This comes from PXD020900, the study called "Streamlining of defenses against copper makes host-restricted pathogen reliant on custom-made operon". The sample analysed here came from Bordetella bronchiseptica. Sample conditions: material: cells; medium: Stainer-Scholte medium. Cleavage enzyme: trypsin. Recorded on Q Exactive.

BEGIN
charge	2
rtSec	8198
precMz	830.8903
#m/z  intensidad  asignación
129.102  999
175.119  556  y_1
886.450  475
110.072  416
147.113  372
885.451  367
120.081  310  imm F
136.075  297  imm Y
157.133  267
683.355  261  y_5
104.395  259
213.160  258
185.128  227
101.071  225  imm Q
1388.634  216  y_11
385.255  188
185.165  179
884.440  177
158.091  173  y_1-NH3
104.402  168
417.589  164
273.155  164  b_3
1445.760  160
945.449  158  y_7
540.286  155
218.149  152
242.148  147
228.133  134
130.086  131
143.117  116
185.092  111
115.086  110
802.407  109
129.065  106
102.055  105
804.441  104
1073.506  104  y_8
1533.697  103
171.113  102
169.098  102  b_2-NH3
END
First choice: KGSPSMQFDTLYMR
Conf.: 90%
Precursor mass error: -5.3 ppm
Intensity explained: 29%
Backbone bonds with an ion: 5 of 13
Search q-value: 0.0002
Observed mass: 1659.766 Da
Stretches of unproven order: K1-S3, P4-M6, F8-D9, T10-M13